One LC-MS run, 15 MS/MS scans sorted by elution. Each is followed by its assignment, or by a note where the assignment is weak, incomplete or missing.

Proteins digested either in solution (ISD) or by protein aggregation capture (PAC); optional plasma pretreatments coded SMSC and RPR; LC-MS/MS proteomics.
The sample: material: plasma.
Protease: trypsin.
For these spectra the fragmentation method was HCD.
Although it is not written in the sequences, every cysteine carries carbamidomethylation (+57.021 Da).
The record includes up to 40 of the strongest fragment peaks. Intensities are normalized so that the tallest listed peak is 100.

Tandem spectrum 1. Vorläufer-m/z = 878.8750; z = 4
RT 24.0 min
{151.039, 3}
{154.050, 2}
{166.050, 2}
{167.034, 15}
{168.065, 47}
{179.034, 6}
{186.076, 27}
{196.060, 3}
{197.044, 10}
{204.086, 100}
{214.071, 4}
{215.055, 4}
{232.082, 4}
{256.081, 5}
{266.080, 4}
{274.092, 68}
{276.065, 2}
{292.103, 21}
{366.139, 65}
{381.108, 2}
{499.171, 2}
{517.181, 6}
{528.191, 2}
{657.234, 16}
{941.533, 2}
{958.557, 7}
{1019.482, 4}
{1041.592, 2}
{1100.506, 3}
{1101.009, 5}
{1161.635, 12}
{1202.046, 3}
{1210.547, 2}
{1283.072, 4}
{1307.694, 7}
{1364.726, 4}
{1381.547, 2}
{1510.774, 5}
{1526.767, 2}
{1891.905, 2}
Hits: unassigned
Precursor neutral mass: 3511.471 Da

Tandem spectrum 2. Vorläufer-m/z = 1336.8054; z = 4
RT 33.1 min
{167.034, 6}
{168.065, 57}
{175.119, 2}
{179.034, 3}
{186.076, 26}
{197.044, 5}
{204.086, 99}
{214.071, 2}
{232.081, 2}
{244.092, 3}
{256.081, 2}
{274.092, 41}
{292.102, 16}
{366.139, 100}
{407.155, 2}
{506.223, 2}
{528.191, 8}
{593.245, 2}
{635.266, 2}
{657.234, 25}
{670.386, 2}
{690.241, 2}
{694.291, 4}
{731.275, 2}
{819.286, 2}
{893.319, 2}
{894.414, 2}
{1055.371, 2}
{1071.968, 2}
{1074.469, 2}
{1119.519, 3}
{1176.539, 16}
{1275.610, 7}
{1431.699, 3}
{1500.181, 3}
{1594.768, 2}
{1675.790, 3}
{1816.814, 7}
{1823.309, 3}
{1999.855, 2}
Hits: no reliable match
Precursor neutral mass: 5343.192 Da

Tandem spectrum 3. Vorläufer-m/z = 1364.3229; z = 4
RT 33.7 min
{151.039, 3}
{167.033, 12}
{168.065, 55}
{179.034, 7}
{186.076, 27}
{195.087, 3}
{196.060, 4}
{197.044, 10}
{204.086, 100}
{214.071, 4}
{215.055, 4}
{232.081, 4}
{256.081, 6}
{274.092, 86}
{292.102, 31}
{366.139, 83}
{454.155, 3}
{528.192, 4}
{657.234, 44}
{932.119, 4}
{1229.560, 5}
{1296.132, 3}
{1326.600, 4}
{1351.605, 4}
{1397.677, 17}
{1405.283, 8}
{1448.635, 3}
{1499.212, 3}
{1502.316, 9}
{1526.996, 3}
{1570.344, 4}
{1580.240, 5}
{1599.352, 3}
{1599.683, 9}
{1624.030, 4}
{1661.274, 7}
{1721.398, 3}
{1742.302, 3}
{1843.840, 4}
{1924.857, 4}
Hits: no peptide assigned
Precursor neutral mass: 5453.262 Da

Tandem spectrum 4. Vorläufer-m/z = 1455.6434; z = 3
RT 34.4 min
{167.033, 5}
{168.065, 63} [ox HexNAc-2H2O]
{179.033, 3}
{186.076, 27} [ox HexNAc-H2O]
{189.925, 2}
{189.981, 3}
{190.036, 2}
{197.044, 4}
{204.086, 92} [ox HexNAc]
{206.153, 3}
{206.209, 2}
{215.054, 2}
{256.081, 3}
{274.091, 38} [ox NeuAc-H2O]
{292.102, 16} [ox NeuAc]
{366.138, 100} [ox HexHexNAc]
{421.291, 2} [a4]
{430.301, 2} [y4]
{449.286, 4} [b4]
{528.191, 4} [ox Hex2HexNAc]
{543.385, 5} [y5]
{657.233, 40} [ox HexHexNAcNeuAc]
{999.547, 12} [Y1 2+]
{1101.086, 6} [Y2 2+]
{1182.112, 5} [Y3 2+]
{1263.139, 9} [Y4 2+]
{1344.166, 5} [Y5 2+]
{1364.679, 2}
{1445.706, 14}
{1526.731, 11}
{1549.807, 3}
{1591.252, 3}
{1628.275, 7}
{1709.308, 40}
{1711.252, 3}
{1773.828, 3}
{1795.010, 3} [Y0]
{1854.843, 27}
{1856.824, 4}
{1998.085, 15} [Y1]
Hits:
* VVLHPN(HexNAc5Hex6NeuAc2)YSQVDIGLIK (fairly high)
Precursor mass error: -0.1 ppm
Precursor neutral mass: 4363.908 Da
Stretches of unproven order: V1-H4, P5-D11, G13-K16

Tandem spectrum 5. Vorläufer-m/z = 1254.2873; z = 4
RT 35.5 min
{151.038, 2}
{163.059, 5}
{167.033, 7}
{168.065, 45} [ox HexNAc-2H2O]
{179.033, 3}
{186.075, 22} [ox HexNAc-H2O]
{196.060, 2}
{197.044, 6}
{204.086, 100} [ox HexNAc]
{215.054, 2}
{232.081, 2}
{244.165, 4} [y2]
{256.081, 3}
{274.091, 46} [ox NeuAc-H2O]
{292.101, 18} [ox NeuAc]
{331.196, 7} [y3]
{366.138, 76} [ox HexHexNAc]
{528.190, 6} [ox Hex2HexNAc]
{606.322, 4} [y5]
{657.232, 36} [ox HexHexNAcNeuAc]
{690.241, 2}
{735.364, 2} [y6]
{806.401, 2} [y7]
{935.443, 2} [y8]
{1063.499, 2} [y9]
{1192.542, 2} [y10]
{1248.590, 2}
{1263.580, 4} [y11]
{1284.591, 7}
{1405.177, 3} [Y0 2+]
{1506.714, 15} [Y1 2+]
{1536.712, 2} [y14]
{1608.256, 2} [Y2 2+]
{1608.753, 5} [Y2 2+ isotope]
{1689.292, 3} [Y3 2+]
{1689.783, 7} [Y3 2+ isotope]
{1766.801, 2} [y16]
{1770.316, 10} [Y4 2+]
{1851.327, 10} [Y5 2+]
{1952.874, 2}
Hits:
* LPTQN(HexNAc4Hex5NeuAc2)ITFQTESSVAEQEAEFQSPK (fairly high)
Precursor mass error: +0.5 ppm
Precursor neutral mass: 5013.120 Da
Stretches of unproven order: L1-Q9, T10-E11, S12-V14, F21-Q22, P24-K25

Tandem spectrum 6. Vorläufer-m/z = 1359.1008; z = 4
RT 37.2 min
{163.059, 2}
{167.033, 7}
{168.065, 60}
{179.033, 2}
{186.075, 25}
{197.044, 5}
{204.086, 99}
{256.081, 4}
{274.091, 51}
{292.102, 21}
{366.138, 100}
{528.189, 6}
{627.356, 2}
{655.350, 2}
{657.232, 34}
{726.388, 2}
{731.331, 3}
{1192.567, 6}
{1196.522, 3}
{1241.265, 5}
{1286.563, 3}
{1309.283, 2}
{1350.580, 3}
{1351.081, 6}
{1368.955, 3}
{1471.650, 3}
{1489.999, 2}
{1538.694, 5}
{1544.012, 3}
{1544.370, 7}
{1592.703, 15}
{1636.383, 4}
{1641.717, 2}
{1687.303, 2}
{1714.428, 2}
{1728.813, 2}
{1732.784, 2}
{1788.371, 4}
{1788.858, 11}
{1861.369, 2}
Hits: unidentified
Precursor neutral mass: 5432.374 Da

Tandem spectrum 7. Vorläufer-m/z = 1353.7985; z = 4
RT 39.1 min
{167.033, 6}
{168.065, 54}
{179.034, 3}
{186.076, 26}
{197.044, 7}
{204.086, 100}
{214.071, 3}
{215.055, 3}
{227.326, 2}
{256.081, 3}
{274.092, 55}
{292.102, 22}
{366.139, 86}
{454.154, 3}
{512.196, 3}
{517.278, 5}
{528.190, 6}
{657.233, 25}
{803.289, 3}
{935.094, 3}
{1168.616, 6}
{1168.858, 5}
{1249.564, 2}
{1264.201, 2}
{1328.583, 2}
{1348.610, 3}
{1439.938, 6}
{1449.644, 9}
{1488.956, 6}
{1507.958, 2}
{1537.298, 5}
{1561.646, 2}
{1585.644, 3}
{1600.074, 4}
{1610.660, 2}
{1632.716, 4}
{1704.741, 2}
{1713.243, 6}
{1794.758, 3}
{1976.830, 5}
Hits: unidentified
Precursor neutral mass: 5411.165 Da

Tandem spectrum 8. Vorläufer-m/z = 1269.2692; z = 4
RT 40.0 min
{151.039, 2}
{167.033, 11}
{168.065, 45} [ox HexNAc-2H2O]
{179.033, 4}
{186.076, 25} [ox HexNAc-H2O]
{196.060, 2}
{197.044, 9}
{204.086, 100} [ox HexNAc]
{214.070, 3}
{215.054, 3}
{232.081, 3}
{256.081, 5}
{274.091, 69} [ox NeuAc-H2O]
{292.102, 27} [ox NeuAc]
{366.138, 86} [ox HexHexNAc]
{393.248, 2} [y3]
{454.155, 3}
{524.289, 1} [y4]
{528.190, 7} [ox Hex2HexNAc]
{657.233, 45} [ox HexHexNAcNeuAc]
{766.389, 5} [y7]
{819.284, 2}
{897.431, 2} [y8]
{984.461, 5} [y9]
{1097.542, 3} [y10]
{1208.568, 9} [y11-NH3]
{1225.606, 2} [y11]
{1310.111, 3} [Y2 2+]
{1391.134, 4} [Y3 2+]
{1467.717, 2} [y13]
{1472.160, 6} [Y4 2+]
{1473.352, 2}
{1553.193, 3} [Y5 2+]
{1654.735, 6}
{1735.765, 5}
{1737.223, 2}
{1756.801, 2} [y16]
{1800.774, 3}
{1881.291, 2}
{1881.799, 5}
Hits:
* TLN(HexNAc5Hex6NeuAc3)QSSDELQLSMGNAMFVK (fairly high)
Precursor mass error: -0.5 ppm
Precursor neutral mass: 5073.048 Da
Stretches of unproven order: T1-Q4, S5-D7, E8-L9, G14-A16, F18-K20

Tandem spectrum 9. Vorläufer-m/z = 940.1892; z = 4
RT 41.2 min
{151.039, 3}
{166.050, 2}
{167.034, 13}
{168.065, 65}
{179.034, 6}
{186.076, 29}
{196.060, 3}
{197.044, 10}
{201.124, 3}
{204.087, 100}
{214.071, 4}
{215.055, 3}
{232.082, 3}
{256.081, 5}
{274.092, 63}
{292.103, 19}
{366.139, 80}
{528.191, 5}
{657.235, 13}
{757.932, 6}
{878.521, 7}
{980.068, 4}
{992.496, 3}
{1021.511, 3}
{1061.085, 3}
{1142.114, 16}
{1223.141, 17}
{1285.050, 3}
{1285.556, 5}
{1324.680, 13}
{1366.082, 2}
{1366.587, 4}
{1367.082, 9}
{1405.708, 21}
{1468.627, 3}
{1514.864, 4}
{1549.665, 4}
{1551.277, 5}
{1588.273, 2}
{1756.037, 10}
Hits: none found
Precursor neutral mass: 3756.728 Da

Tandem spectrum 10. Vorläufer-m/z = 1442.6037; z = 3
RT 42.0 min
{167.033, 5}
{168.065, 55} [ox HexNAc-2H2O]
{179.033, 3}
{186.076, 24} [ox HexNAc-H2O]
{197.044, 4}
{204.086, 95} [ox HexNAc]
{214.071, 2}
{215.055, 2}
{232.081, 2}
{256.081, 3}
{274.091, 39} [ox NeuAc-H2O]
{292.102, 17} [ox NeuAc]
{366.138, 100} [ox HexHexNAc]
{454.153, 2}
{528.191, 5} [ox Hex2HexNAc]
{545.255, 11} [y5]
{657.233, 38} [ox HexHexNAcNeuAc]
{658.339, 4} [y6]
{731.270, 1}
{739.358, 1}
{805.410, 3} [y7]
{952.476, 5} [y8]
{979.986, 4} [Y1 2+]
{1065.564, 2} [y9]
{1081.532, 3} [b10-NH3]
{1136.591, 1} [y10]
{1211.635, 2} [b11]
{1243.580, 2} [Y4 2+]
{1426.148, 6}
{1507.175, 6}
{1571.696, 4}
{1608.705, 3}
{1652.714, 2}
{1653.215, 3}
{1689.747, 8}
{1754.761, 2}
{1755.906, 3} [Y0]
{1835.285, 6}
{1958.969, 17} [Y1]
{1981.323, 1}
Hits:
* YLGN(HexNAc5Hex6NeuAc2)ATAIFFLPDEGK (fairly high)
Precursor mass error: -0.8 ppm
Precursor neutral mass: 4324.789 Da
Stretches of unproven order: Y1-T6, P12-K16

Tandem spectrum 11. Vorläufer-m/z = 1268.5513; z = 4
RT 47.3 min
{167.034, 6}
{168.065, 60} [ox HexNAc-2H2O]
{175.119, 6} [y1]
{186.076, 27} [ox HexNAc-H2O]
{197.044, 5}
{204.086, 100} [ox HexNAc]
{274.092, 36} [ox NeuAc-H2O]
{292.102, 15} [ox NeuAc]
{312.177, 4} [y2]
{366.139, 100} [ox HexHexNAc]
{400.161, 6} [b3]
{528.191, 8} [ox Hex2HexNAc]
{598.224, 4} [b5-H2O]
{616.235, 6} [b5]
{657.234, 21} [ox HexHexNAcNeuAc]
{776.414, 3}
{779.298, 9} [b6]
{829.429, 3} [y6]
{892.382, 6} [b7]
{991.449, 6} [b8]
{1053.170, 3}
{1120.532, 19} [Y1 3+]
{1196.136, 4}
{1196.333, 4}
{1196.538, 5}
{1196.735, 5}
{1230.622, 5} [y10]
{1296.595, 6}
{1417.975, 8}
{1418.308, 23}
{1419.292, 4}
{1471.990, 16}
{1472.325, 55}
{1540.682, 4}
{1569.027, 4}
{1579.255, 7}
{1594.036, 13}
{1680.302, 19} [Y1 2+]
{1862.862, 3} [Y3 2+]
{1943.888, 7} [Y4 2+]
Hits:
* DFHSEYIVSASN(HexNAc4Hex5NeuAc1)FTSQLSSQVEQFLHR via the M+1 peak (fairly high)
Precursor neutral mass: 5070.176 Da (M+1 peak)
Stretches of unproven order: D1-H3, S4-E5, S9-L17, S18-V21, E22-L25

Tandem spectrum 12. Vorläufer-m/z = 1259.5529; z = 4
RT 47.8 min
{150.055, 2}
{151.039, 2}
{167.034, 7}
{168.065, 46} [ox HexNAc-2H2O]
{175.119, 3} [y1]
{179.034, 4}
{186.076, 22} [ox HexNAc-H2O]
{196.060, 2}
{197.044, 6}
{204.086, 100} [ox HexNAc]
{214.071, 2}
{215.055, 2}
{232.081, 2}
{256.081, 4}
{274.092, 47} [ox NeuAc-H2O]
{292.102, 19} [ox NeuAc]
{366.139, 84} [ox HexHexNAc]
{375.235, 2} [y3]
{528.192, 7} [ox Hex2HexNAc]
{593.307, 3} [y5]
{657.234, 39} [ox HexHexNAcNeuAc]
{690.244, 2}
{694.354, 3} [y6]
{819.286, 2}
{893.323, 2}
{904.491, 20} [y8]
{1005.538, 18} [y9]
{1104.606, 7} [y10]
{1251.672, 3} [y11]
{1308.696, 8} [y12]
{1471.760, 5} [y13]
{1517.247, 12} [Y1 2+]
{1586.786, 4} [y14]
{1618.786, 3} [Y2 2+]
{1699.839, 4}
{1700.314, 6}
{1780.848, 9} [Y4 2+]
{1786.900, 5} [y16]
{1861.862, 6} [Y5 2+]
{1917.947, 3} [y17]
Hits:
* AN(HexNAc4Hex5NeuAc2)LSSQALQMSLDYGFVTPLTSMSIR (fairly high)
Precursor mass error: +1.2 ppm
Precursor neutral mass: 5034.182 Da
Stretches of unproven order: A1-Q9, S11-L12, P19-L20, S22-M23, S24-I25

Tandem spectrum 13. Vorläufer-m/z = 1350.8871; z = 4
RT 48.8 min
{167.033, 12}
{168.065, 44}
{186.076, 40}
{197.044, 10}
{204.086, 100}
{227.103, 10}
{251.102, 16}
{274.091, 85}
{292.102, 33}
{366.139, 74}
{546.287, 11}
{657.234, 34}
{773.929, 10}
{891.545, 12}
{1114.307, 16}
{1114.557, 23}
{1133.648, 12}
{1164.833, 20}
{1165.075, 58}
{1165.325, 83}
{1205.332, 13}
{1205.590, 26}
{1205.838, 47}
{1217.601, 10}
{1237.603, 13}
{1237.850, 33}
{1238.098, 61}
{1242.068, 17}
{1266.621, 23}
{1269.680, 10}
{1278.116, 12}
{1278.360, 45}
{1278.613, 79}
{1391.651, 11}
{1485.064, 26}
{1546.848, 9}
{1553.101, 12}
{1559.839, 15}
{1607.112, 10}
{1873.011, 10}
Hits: unidentified
Precursor neutral mass: 5399.519 Da

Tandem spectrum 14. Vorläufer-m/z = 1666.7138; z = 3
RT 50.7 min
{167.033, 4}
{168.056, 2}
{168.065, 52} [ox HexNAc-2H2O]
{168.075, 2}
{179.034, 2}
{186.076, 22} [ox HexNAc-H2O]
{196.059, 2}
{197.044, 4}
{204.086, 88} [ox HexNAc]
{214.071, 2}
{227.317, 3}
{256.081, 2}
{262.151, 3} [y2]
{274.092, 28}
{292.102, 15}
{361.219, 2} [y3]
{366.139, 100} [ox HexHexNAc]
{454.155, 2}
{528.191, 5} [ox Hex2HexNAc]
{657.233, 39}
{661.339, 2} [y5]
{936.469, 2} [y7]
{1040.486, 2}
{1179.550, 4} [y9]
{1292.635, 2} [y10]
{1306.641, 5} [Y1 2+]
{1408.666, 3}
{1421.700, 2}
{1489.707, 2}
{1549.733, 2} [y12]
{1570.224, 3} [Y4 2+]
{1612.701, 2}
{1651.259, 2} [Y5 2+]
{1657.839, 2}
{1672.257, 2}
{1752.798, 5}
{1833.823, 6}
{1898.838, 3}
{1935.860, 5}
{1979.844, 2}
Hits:
* MLNTSSLLEQLNEQFNWVSR, glycosylated (about 2588 Da of glycan, composition uncertain), taking the precursor as the M+1 isotope peak (fairly high)
Precursor neutral mass: 4997.120 Da

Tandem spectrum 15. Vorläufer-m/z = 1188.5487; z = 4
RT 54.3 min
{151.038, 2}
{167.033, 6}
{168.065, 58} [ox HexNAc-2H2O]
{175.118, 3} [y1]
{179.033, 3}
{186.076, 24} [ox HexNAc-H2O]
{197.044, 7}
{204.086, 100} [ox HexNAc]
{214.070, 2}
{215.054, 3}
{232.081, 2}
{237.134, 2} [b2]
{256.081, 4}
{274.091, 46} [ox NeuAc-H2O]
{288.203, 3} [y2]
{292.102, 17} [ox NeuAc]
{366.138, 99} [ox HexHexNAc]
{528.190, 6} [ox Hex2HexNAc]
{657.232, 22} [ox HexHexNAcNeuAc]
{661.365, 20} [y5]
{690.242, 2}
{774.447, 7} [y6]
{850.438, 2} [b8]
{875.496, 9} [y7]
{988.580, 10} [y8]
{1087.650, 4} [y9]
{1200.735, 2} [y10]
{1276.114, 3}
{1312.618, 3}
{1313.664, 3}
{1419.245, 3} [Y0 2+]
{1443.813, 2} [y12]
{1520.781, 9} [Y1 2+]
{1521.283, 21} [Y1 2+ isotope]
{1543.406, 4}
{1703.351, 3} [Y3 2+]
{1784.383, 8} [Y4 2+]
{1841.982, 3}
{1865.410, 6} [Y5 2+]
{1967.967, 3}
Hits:
* VHN(HexNAc4Hex5NeuAc1)GSEILFSYFQDLVITLPFELR (fairly high)
Precursor mass error: +1.8 ppm
Precursor neutral mass: 4750.166 Da
Stretches of unproven order: V1-H2, N3-L8, F9-F12, Q13-D14, P20-E22